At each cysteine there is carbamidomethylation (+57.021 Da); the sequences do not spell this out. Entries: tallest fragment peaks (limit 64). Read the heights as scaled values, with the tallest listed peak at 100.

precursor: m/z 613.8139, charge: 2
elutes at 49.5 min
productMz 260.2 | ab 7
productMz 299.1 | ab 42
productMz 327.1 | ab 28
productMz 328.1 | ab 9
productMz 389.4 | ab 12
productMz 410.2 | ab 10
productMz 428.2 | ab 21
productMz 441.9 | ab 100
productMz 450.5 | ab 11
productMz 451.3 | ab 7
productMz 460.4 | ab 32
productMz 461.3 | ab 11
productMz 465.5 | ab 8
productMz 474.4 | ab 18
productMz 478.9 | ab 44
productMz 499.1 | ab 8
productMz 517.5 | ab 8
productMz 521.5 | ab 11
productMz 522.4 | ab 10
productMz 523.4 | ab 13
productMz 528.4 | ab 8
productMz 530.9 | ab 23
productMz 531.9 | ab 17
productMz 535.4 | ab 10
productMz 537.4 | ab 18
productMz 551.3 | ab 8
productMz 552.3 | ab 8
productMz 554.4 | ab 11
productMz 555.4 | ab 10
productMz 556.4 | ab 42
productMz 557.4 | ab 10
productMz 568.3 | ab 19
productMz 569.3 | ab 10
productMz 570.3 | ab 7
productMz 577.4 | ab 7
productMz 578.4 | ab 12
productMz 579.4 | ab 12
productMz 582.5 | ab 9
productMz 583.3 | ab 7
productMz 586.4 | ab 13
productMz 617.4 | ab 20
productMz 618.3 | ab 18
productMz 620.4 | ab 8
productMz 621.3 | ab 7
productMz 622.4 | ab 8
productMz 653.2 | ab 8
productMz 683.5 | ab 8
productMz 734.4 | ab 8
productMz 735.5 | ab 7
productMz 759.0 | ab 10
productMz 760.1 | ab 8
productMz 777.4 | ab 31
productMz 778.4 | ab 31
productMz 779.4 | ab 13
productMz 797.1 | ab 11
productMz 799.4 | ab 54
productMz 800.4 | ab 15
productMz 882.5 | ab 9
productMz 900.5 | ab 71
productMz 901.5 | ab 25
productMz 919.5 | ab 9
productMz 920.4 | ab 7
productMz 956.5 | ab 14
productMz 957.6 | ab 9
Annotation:
* 260.2 = y2 +LK
* 556.4 = y5 +PAQ
* 799.4 = y7 +WG
* 900.5 = y8 +T
* 327.1 = b2 +YY
* 428.2 = b3 +T
* 882.5 = y8-H2O
* 410.2 = b3-H2O
* 653.2 = b5-H2O
* 299.1 = a2
* 557.4 = y5 iso1
* 800.4 = y7 iso1
* 901.5 = y8 iso1
Candidate: YYTWGPAQLK 99%
PTMs: none
Calculated mass: 1225.6132 Da
Intensity explained: 32%
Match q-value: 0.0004
Protein match: FAD-binding PCMH-type domain-containing protein (TCDM_05168, V5BEU1)
Protein positions: 500-509
Precursor neutral mass: 1225.613 Da
Order not fixed by the main ion series: W4-G5, P6-Q8, L9-K10

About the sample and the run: Sampled organism(s): Trypanosoma cruzi Dm28c. Sample details: strain: Dm28c; genotype: wild type. Protein cleavage by trypsin. MS used: LTQ Orbitrap XL ETD. Low-resolution MS/MS; allow 0.5 m/z on fragment masses.